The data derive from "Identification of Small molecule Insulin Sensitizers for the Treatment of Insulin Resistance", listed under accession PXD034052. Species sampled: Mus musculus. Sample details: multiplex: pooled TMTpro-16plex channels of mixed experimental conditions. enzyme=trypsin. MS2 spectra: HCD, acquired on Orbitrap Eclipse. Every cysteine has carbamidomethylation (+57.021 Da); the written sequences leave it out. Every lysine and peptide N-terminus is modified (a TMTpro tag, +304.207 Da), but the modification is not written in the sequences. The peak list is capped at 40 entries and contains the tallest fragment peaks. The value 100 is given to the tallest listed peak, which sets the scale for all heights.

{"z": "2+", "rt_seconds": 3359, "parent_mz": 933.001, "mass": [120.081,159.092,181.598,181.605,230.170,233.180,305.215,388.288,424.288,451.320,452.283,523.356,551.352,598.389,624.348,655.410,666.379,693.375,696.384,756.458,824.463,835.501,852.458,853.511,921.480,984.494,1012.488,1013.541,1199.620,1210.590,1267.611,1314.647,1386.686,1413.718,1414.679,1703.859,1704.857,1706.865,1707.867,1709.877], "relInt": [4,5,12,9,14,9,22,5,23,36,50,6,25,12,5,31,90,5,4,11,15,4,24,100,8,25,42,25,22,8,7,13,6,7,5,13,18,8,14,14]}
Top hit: FVDWCPTGFK
Est. probability: 99%
Other possibilities: nothing close
PTMs: only the fixed ones
Molecular formula: C76[13C]14H131N15[15N]4O21S
Share of listed intensity explained: 82%
Cleavages seen: 9 of 9
Observed mass: 1863.987 Da
Termini: one end was not made by the enzyme
Order not fixed by the main ion series: none
Peaks accounted for: 853.511 y5+ | 666.379 b3+ | 452.283 b1+ | 1012.488 b5+ | 451.320 y1+ | 655.410 y3+ | 984.494 a5+ | 1013.541 y6+ | 551.352 b2+ | 852.458 b4+ | 424.288 a1+ | 305.215 tag ion | 1199.620 y7+ | 824.463 a4+ | 1314.647 y8+ | 598.389 y2+ | 756.458 y4+ | 1210.590 b7+ | 1267.611 b8+ | 1413.718 y9+ | 523.356 a2+ | 1386.686 a9+ | 159.092 imm W | 1414.679 b9+ | 120.081 imm F | 835.501 y5-H2O+